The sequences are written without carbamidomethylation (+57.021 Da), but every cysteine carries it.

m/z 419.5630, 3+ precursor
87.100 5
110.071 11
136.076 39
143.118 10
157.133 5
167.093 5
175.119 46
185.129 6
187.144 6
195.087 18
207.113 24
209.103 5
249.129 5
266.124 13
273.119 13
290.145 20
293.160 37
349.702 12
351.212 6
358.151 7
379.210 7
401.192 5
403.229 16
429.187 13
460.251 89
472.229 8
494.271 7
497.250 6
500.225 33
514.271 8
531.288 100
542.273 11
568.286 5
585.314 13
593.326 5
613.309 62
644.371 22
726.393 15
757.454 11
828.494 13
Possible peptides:
#1 AYGHAIIAGIDR 99%
Modified residues: none
Formula: C56H89N17O16
Calculated monoisotopic mass: 1255.6673 Da
Share of listed intensity explained: 84%
Bond coverage: 9 of 11
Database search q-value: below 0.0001
Protein: 60S ribosomal protein L27 (NEZAVI_LOCUS5733, A0A9P0H4Z8)
Location: 37-48
Ion assignments: 110.071 = imm. H, 136.076 = imm. Y, 157.133 = internal AI-CO, 167.093 = internal GH-CO, 175.119 = y1, 185.129 = internal AI, 195.087 = internal GH, 207.113 = a2, 209.103 = internal HA, 266.124 = internal GHA, 273.119 = y2-NH3, 290.145 = y2, 358.151 = internal YGH, 379.210 = internal GHAI, 401.192 = a4, 403.229 = y3, 429.187 = b4, 460.251 = y4, 472.229 = a5, 500.225 = b5, 531.288 = y5, 585.314 = a6, 593.326 = y11++, 613.309 = b6, 644.371 = y6, 726.393 = b7, 757.454 = y7, 828.494 = y8

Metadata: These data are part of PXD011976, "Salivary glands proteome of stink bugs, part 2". The sample was sourced from Nezara viridula. Salivary gland proteomes of two phytophagous stink bugs, the invasive brown marmorated stink bug and the native southern green stink bug, were characterised by LC-MS/MS to compare salivary protein functions relevant to plant-insect interactions. This part of the dataset holds the southern green stink bug sample. The sample: material: salivary glands; sex and stage: mature female; extract: soluble protein extract, trypsin digest. The sample was digested using trypsin. Mass spectrometer used: Q Exactive Plus.